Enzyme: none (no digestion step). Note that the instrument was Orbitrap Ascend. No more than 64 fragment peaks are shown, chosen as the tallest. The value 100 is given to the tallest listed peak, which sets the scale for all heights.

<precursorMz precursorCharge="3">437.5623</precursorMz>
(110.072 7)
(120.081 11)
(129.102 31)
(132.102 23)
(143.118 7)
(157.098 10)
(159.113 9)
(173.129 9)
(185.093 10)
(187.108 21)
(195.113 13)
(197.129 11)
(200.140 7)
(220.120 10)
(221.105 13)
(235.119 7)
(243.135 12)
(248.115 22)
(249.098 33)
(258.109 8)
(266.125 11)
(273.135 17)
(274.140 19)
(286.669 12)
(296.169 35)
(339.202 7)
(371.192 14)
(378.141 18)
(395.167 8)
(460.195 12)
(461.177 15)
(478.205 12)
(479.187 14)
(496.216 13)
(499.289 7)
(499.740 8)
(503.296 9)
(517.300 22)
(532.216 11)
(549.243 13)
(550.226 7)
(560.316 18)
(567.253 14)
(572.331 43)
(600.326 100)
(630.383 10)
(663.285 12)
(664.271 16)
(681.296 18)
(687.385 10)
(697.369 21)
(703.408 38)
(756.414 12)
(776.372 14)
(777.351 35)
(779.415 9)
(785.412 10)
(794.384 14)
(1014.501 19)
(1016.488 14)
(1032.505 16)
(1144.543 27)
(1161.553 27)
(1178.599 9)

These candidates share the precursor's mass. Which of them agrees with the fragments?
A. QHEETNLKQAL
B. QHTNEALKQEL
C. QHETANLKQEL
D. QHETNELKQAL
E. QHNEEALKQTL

It is C, QHETANLKQEL.

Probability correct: 0.99
What each peak is: 777.351 b7-NH3 | 249.098 b2-NH3 | 132.102 y1 | 248.115 b2-H2O | 517.300 y4 | 681.296 b6 | 378.141 b3-NH3 | 664.271 b6-NH3 | 479.187 b4-NH3 | 371.192 y3-H2O | 567.253 b5 | 776.372 b7-H2O | 794.384 b7 | 549.243 b5-H2O | 496.216 b4 | 663.285 b6-H2O | 243.135 y2-H2O | 478.205 b4-H2O | 266.125 b2 | 630.383 y5 | 395.167 b3 | 499.289 y4-H2O | 110.072 imm(H) | 550.226 b5-NH3